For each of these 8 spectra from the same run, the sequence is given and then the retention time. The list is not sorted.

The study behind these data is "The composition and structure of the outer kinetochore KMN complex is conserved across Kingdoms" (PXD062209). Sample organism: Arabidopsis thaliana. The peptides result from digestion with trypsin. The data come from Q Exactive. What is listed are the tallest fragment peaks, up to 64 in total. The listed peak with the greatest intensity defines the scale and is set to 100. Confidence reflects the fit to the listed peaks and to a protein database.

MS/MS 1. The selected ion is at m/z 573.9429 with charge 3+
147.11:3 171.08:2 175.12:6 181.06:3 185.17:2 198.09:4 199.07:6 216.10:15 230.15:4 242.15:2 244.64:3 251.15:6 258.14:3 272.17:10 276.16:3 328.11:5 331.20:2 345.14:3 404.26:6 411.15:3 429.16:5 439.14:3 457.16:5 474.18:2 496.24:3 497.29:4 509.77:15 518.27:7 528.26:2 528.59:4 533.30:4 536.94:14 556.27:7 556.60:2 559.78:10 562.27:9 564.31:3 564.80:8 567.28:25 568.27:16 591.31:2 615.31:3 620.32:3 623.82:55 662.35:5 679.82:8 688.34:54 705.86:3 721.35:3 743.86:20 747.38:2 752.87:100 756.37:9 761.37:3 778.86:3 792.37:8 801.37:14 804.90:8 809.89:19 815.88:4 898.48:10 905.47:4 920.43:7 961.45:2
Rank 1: TNEEIDREAEETRK
Estimated confidence: secure
Alternatives: nothing close
Matched peaks: 147.11 is y1 | 404.26 is y3 | 533.30 is y4 | 662.35 is y5 | 509.77 is y8^2 | 567.28 is y9^2 | 623.82 is y10^2 | 688.34 is y11^2 | 752.87 is y12^2 | 809.89 is y13^2 | 216.10 is b2 | 345.14 is b3 | 474.18 is b4 | 615.31 is y10-NH3^2 | 679.82 is y11-NH3^2 | 743.86 is y12-H2O^2 | 801.37 is y13-NH3^2 | 198.09 is b2-H2O | 199.07 is b2-NH3 | 328.11 is b3-NH3 | 457.16 is b4-NH3 | 568.27 is precursor-NH3^3
RT (min): 14.7

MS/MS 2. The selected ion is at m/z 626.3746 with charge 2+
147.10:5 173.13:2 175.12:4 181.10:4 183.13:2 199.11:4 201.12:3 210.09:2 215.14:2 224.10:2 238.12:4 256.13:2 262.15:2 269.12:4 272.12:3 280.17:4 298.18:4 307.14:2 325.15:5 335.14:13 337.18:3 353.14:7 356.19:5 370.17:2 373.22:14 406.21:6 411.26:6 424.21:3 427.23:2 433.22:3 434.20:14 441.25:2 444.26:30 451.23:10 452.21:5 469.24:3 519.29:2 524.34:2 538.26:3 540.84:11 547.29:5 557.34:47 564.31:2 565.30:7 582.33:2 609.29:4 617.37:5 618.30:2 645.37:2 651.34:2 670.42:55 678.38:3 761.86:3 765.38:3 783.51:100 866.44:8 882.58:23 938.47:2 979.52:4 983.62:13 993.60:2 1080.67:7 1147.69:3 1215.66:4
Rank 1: NGPTVLILAPTR
Estimated confidence: secure
Alternatives: nothing close
Matched peaks: 175.12 is y1 | 373.22 is y3 | 444.26 is y4 | 557.34 is y5 | 670.42 is y6 | 783.51 is y7 | 882.58 is y8 | 983.62 is y9 | 1080.67 is y10 | 540.84 is y10^2 | 269.12 is b3 | 370.17 is b4 | 469.24 is b5 | 582.33 is b6 | 356.19 is y3-NH3 | 427.23 is y4-NH3 | 353.14 is b4-NH3 | 451.23 is b5-H2O | 452.21 is b5-NH3 | 564.31 is b6-H2O | 565.30 is b6-NH3 | 678.38 is b7-NH3 | 441.25 is a5 | 617.37 is precursor-H2O^2 | 173.13 is int. TV-CO | 181.10 is int. PT-H2O | 199.11 is int. PT | 201.12 is int. TV | 238.12 is int. GPT-H2O | 256.13 is int. GPT | 280.17 is int. PTV-H2O | 298.18 is int. PTV | 411.26 is int. PTVL | 524.34 is int. PTVLI
Apparently also in the isolation window: AAELTNLFESR (2+, m/z 625.82): 262.15 is y2 | 272.12 is b3 | 538.26 is y4 | 651.34 is y5 | 866.44 is y7 | 979.52 is y8
RT (min): 39.5

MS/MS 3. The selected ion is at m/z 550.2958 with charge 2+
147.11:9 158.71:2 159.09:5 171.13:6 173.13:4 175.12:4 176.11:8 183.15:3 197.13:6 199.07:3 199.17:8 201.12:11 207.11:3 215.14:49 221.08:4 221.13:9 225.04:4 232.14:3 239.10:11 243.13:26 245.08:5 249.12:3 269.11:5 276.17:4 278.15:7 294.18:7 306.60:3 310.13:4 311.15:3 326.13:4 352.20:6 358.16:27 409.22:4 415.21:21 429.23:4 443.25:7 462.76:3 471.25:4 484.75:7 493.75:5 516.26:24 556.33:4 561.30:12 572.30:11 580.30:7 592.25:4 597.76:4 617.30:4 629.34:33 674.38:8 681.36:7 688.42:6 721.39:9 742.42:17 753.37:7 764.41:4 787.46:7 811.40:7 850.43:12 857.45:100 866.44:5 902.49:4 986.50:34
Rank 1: LEDILTHMK
Estimated confidence: secure
Alternatives: nothing close
Matched peaks: 147.11 is y1 | 278.15 is y2 | 415.21 is y3 | 516.26 is y4 | 629.34 is y5 | 742.42 is y6 | 857.45 is y7 | 429.23 is y7^2 | 986.50 is y8 | 493.75 is y8^2 | 243.13 is b2 | 358.16 is b3 | 471.25 is b4 | 484.75 is y8-H2O^2 | 215.14 is a2 | 443.25 is a4 | 245.08 is int. ED | 269.11 is int. HM | 352.20 is int. LTH
RT (min): 33.3

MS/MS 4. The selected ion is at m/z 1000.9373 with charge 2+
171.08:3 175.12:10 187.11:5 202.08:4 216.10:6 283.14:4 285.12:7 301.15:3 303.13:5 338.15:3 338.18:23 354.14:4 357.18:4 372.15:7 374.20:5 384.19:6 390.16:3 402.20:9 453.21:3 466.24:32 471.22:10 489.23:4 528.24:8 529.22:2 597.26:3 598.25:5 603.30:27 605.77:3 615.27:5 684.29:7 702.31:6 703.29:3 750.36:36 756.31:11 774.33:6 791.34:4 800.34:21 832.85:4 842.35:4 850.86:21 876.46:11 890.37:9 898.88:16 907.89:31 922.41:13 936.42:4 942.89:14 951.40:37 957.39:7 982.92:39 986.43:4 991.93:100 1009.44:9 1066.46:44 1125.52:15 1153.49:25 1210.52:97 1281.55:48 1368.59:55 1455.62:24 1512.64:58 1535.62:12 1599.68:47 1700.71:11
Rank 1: VSNTSGSSAGSGSGDFHQYR
Estimated confidence: secure
Alternatives: nothing close
Matched peaks: 175.12 is y1 | 338.18 is y2 | 466.24 is y3 | 603.30 is y4 | 750.36 is y5 | 922.41 is y7 | 1009.44 is y8 | 1066.46 is y9 | 1153.49 is y10 | 1210.52 is y11 | 605.77 is y11^2 | 1281.55 is y12 | 1368.59 is y13 | 1455.62 is y14 | 1512.64 is y15 | 1599.68 is y16 | 800.34 is y16^2 | 1700.71 is y17 | 850.86 is y17^2 | 907.89 is y18^2 | 951.40 is y19^2 | 187.11 is b2 | 301.15 is b3 | 402.20 is b4 | 489.23 is b5 | 791.34 is b9 | 1535.62 is b17 | 842.35 is y17-NH3^2 | 898.88 is y18-H2O^2 | 942.89 is y19-NH3^2 | 283.14 is b3-H2O | 384.19 is b4-H2O | 471.22 is b5-H2O | 528.24 is b6-H2O | 529.22 is b6-NH3 | 615.27 is b7-H2O | 702.31 is b8-H2O | 703.29 is b8-NH3 | 774.33 is b9-NH3 | 374.20 is a4 | 991.93 is precursor-H2O^2 | 202.08 is int. SN | 216.10 is int. NT | 285.12 is int. SNT-H2O | 303.13 is int. SNT | 390.16 is int. SNTS
RT (min): 17.2

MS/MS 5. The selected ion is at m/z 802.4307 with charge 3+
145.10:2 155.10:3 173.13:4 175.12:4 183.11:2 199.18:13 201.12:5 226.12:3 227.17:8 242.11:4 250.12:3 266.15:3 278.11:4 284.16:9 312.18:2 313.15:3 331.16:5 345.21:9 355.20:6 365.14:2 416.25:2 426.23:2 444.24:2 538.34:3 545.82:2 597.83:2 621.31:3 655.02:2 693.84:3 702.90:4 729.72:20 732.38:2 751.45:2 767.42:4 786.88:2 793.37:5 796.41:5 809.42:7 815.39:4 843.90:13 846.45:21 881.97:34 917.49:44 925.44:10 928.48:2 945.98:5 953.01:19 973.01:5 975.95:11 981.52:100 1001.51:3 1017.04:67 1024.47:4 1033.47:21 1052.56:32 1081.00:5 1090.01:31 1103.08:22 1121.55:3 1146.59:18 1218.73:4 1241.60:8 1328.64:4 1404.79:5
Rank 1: LSTAAGAAASAEGEKPLENVILHR
Estimated confidence: secure
Alternatives: nothing close
Matched peaks: 175.12 is y1 | 312.18 is y2 | 538.34 is y4 | 751.45 is y6 | 545.82 is y9^2 | 1218.73 is y10 | 1404.79 is y12 | 702.90 is y12^2 | 767.42 is y13^2 | 846.45 is y15^2 | 881.97 is y16^2 | 917.49 is y17^2 | 953.01 is y18^2 | 981.52 is y19^2 | 1017.04 is y20^2 | 1052.56 is y21^2 | 1103.08 is y22^2 | 1146.59 is y23^2 | 201.12 is b2 | 444.24 is b5 | 973.01 is y19-NH3^2 | 183.11 is b2-H2O | 284.16 is b3-H2O | 355.20 is b4-H2O | 426.23 is b5-H2O | 173.13 is a2 | 416.25 is a5 | 199.18 is int. IL-CO | 227.17 is int. IL | 331.16 is int. STAA
RT (min): 37.4

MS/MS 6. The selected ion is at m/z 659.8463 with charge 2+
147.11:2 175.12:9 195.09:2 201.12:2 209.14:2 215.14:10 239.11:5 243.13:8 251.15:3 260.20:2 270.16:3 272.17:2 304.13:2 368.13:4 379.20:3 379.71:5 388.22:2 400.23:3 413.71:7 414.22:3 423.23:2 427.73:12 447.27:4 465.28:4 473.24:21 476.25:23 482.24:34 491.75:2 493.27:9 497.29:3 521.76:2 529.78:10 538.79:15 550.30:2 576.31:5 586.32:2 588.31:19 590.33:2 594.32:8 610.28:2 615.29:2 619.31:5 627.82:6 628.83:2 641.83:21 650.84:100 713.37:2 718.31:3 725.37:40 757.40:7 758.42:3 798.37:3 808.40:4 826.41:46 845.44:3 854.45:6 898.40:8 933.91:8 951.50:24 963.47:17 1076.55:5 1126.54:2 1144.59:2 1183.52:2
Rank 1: ELLHTHGGLGER
Estimated confidence: secure
Alternatives: nothing close
Matched peaks: 175.12 is y1 | 588.31 is y6 | 725.37 is y7 | 826.41 is y8 | 413.71 is y8^2 | 963.47 is y9 | 482.24 is y9^2 | 1076.55 is y10 | 538.79 is y10^2 | 243.13 is b2 | 493.27 is b4 | 594.32 is b5 | 1144.59 is b11 | 808.40 is y8-H2O | 473.24 is y9-H2O^2 | 529.78 is y10-H2O^2 | 586.32 is y11-H2O^2 | 576.31 is b5-H2O | 713.37 is b6-H2O | 215.14 is a2 | 465.28 is a4 | 650.84 is precursor-H2O^2 | 195.09 is int. HG | 239.11 is int. HT | 251.15 is int. LH
RT (min): 20.3

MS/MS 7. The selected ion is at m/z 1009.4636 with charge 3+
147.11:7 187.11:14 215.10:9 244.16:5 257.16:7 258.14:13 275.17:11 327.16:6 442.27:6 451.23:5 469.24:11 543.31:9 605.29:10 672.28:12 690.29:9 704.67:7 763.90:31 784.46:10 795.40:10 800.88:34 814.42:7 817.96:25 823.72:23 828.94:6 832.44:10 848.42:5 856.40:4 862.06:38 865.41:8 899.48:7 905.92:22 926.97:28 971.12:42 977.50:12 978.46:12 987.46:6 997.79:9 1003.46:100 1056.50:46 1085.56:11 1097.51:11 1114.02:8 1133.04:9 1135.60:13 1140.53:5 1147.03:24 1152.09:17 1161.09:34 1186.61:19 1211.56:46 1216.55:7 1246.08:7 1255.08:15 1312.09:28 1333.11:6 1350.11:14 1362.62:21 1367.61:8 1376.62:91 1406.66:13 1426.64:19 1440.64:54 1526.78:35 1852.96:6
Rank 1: DVLDDLEDRPEEIRDYYGVESNEQK
Estimated confidence: secure
Alternatives: nothing close
Matched peaks: 147.11 is y1 | 275.17 is y2 | 605.29 is y5 | 1216.55 is y10 | 800.88 is y13^2 | 865.41 is y14^2 | 978.46 is y16^2 | 1056.50 is y17^2 | 1114.02 is y18^2 | 1350.11 is y22^2 | 1406.66 is y23^2 | 971.12 is y24^3 | 215.10 is b2 | 1426.64 is b12 | 848.42 is b14^2 | 905.92 is b15^2 | 987.46 is b16^2 | 1097.51 is b18^2 | 1147.03 is b19^2 | 1211.56 is b20^2 | 1255.08 is b21^2 | 1312.09 is b22^2 | 1376.62 is b23^2 | 1440.64 is b24^2 | 257.16 is y2-H2O | 258.14 is y2-NH3 | 856.40 is y14-H2O^2 | 1246.08 is b21-H2O^2 | 1367.61 is b23-H2O^2 | 187.11 is a2 | 1003.46 is precursor-H2O^3
RT (min): 40.4

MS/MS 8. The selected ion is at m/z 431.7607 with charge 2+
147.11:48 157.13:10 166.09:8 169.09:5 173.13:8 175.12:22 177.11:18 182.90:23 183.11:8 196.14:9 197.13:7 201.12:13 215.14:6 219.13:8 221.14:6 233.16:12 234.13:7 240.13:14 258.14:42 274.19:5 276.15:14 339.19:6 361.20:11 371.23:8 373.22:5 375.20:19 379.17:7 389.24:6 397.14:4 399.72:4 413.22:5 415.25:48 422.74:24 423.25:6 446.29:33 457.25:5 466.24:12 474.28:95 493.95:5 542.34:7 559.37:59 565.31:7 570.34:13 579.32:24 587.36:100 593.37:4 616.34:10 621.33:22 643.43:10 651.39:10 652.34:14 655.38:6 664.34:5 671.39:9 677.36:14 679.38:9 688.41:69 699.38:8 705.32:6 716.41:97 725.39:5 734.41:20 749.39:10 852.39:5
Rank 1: RFGILEK
Estimated confidence: probable
Alternatives: nothing close
Matched peaks: 147.11 is y1 | 276.15 is y2 | 389.24 is y3 | 361.20 is b3 | 474.28 is b4 | 587.36 is b5 | 716.41 is b6 | 258.14 is y2-H2O | 457.25 is b4-NH3 | 570.34 is b5-NH3 | 699.38 is b6-NH3 | 446.29 is a4 | 559.37 is a5 | 688.41 is a6
RT (min): 27.0